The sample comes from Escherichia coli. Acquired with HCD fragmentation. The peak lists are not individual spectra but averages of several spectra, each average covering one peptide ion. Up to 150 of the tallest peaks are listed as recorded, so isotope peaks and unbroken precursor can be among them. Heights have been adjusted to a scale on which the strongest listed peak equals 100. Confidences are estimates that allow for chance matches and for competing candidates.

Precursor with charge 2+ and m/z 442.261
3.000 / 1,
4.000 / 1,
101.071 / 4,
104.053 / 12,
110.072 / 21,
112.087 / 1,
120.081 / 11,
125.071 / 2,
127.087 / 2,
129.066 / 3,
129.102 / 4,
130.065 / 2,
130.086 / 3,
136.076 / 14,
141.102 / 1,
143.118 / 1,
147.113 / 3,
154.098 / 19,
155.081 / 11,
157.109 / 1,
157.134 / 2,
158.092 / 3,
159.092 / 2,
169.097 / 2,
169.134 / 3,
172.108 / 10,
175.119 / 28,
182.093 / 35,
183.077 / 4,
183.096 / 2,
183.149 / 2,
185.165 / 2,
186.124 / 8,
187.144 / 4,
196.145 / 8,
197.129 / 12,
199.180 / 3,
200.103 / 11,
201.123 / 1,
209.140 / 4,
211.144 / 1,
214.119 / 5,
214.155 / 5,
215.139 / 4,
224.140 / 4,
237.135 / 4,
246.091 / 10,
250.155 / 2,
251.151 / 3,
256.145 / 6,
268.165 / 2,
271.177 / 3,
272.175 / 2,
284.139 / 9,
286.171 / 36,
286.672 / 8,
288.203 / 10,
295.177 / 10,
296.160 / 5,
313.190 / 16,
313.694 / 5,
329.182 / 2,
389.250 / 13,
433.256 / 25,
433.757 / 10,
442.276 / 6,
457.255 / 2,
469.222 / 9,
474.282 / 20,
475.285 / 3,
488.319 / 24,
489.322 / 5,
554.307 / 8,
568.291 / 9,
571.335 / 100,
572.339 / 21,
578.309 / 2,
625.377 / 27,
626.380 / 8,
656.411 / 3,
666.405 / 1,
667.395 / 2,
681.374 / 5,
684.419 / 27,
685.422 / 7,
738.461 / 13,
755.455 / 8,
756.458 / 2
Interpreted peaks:
  101.07 a_1
  112.09 Imm-R-17
  157.11 y_1-18
  158.09 y_1-17
  159.09 Imm-W
  172.11 a_2
  175.12 y_1
  182.09 b_2-18
  183.08 b_2-17
  183.10 b_2-18+i
  183.15 int(LP-28)
  200.10 b_2
  211.14 int(LP)
  256.15 int(PW-28)
  271.18 y_2-17
  284.14 int(PW)
  286.17 y_4^2
  286.67 y_4^2+i
  288.20 y_2
  295.18 b_3-18
  296.16 b_3-17
  313.19 b_3
  433.26 p-18^2
  433.76 p-18^2+i
  457.26 y_3-17
  474.28 y_3
  475.29 y_3+i
  554.31 y_4-17
  571.34 y_4
  572.34 y_4+i
  578.31 b_5-18
  667.40 y_5-17
  684.42 y_5
  685.42 y_5+i
  755.46 y_6
  756.46 y_6+i
Possible peptides:
  QALPWLR (confidence 99%)
Modifications: none
Formula: C42H66N12O9
Monoisotopic mass: 882.5076 Da
Cleavages seen: 6 of 6